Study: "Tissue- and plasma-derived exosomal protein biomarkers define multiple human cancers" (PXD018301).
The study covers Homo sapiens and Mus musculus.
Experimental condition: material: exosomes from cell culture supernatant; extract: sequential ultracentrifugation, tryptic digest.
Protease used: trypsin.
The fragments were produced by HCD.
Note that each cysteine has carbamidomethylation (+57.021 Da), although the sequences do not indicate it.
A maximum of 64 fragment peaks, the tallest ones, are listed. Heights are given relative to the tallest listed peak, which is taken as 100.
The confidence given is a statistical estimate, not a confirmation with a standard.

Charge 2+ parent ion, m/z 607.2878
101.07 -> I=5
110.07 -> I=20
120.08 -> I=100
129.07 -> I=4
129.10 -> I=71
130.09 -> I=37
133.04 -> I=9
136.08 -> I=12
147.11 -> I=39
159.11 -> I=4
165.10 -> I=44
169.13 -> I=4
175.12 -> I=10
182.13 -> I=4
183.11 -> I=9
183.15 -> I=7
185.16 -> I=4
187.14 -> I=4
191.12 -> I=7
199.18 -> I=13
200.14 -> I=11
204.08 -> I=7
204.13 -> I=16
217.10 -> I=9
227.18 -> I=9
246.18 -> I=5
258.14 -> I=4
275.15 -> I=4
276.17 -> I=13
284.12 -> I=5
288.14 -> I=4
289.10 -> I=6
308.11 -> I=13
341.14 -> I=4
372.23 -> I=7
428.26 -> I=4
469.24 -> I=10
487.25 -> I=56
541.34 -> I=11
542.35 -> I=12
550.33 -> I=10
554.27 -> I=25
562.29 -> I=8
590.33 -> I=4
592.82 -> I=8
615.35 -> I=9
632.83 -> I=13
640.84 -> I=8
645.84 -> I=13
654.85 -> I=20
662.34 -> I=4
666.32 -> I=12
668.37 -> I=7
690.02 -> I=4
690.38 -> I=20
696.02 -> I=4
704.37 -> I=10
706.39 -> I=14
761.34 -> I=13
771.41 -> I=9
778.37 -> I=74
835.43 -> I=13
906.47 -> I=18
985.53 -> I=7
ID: FCAGYKPGEGK
Assignment confidence: 99%
Close rivals: none
Modifications: only the fixed ones
Precursor mass error: +1.1 ppm
Intensity explained: 44%
Bonds covered: 6 of 10
Protein's organism: Bos taurus
Precursor neutral mass: 1212.561 Da
Peptide ends: one end was not made by the enzyme
Peak annotations: 120.08 (immonium F) | 129.10 (y1-H2O) | 130.09 (y1-NH3) | 133.04 (immonium C(cam)) | 136.08 (immonium Y) | 147.11 (y1) | 204.13 (y2) | 284.12 (int(PGE)) | 289.10 (int(CAG)) | 308.11 (b2) | 341.14 (int(PGEG)) | 469.24 (y5-H2O) | 487.25 (y5) | 615.35 (y6) | 835.43 (y8) | 906.47 (y9)